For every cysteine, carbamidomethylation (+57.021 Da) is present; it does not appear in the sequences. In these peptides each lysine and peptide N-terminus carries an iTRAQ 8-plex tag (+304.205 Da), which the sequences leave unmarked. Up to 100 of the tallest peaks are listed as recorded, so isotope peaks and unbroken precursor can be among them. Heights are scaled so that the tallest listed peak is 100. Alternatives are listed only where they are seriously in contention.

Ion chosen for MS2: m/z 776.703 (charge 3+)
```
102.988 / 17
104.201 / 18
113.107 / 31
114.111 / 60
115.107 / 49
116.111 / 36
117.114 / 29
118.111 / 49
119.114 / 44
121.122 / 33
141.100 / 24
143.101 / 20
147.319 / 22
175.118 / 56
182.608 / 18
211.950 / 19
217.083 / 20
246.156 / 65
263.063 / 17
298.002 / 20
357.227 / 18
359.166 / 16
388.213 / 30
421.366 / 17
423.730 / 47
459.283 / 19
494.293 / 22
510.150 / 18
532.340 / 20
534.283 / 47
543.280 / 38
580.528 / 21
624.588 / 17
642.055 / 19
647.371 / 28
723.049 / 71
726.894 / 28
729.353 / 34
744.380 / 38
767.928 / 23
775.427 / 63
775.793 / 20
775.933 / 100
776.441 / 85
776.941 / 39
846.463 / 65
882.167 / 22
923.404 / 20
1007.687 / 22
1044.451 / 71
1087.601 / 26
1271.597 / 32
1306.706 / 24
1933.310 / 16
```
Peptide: DNIQAIGAVGEEGEGES[Phospho]IR
Assignment confidence: very strong
Theoretical neutral mass: 2327.0949 Da
Explained intensity: 41%
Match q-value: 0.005
Observed mass: 2327.087 Da
Stretches of unproven order: D1-N2, Q4-A5, I6-A8, V9-I18
Annotation:
m/z 113.107: tag reporter
m/z 114.111: tag reporter
m/z 115.107: tag reporter
m/z 116.111: tag reporter
m/z 117.114: tag reporter
m/z 118.111: tag reporter
m/z 119.114: tag reporter
m/z 121.122: tag reporter
m/z 175.118: y1
m/z 357.227: y3-H3PO4
m/z 534.283: b2
m/z 543.280: y5-H3PO4
m/z 647.371: b3
m/z 729.353: y7-H3PO4
m/z 846.463: b5
m/z 1044.451: y10-H3PO4
m/z 1087.601: b8
m/z 1271.597: y13-H3PO4

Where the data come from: Derived from Phaeodactylum tricornutum. Experimental condition: material: cells. Proteolytic enzyme: trypsin. Measurements were performed with LTQ Orbitrap Velos as the instrument.